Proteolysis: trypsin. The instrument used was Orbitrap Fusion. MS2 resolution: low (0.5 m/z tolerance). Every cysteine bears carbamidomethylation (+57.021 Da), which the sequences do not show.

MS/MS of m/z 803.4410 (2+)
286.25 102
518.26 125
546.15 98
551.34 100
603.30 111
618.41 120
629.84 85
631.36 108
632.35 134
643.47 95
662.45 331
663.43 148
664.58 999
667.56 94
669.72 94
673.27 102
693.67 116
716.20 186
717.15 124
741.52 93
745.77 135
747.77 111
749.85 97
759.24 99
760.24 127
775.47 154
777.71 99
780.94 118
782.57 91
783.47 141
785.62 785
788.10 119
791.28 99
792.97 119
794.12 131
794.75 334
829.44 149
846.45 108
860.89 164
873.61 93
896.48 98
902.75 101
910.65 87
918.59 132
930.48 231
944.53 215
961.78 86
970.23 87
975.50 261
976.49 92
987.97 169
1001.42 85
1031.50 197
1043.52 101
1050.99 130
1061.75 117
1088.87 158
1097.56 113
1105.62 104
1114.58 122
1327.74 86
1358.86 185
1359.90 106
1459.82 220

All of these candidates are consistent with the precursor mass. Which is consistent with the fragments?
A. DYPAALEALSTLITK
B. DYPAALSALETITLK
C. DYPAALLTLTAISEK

The answer is DYPAALEALSTLITK, option A. Matching the b and y ions to the spectrum gives 15 for A, 10 for B and 8 for C.

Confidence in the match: 99%
Fragment matches: y6 (662.45); y7 (775.47); y8 (846.45); y9 (975.50); y10 (1088.87); y13 (1327.74); y13^2 (664.58); b5 (518.26); b6 (631.36); b7 (760.24); b9 (944.53); b10 (1031.50); b13 (1358.86); b14 (1459.82); b11-H2O (1114.58); a6 (603.30); prec-H2O^2 (794.75); y6 isotope (663.43); y9 isotope (976.49); b13 isotope (1359.90)